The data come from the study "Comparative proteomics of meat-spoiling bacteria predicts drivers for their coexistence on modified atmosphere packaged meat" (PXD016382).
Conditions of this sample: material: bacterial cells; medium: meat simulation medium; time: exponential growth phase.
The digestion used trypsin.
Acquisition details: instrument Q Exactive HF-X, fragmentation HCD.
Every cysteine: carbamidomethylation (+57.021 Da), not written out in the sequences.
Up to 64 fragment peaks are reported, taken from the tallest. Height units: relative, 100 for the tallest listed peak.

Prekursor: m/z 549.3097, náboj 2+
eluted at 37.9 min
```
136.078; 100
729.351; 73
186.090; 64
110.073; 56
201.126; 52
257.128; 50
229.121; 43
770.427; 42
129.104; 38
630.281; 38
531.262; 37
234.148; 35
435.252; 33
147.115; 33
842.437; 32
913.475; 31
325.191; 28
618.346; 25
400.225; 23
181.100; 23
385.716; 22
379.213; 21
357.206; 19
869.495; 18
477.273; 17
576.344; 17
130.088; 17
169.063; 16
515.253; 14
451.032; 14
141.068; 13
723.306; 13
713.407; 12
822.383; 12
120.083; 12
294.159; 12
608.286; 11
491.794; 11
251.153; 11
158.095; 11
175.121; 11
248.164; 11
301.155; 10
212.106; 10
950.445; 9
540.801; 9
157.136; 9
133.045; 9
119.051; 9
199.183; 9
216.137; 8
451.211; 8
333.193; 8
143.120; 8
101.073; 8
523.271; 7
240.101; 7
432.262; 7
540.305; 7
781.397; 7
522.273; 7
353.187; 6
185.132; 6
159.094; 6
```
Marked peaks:
| m/z | ion |
|---|---|
| 147.115 | y1 |
| 248.164 | y2 |
| 477.273 | y5 |
| 576.344 | y6 |
| 713.407 | y7 |
| 357.206 | y7(2+) |
| 770.427 | y8 |
| 385.716 | y8(2+) |
| 869.495 | y9 |
| 435.252 | y9(2+) |
| 491.794 | y10(2+) |
| 229.121 | b2 |
| 522.273 | b5 |
| 129.104 | y1-18 |
| 130.088 | y1-17 |
| 353.187 | b7-17(2+) |
| 201.126 | a2 |
| 540.305 | parent-18(2+) |
| 540.801 | parent-17(2+) |
| 294.159 | int VGH |
| 110.073 | immonium H |
Top hit: N[+0.9840]LVGHVTGATK (99%)
Molecular formula: C47H80N14O16 | Calculated monoisotopic mass: 1096.5877 Da | Cleavages seen: 8 of 10 | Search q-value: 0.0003 | Taxon: Carnobacterium maltaromaticum | Neutral mass: 1096.605 Da | Order taken from the database: T7-A9